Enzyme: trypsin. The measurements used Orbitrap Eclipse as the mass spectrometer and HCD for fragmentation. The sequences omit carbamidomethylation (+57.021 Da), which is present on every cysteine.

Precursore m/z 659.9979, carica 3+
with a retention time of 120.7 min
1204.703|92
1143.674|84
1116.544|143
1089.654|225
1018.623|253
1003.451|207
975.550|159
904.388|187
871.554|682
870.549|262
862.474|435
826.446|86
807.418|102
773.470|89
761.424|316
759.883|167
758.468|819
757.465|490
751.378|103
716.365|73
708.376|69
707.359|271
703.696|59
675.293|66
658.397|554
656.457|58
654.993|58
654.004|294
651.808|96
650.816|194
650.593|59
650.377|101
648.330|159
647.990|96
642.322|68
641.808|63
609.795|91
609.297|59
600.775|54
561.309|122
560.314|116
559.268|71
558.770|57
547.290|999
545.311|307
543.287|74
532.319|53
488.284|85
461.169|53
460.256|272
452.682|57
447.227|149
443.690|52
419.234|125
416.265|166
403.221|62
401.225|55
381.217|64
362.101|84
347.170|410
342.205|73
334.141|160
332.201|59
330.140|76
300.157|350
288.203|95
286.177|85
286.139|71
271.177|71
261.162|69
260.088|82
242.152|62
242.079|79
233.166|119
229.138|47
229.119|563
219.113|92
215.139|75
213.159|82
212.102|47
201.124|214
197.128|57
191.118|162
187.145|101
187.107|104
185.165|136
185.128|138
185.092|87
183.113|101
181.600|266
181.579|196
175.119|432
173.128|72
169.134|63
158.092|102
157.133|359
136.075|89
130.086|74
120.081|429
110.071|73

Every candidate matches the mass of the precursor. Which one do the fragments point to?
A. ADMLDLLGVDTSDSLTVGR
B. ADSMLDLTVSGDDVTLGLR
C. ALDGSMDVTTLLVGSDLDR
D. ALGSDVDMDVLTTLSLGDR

Choice D, ALGSDVDMDVLTTLSLGDR.

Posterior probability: 0.99
Peak labels:
mz,ion
547.290,y5
862.474,y8
175.119,y1
347.170,y3
157.133,a2
761.424,y7
654.004,prec-H2O^3
460.256,y4
1003.451,b10
904.388,b9
975.550,y9
1116.544,b11
185.128,b2
158.092,y1-NH3
488.284,y9^2
260.088,GSD internal
242.079,GSD-H2O internal
330.140,y3-NH3
543.287,b6
381.217,y7^2
242.152,b3
403.221,TTLS internal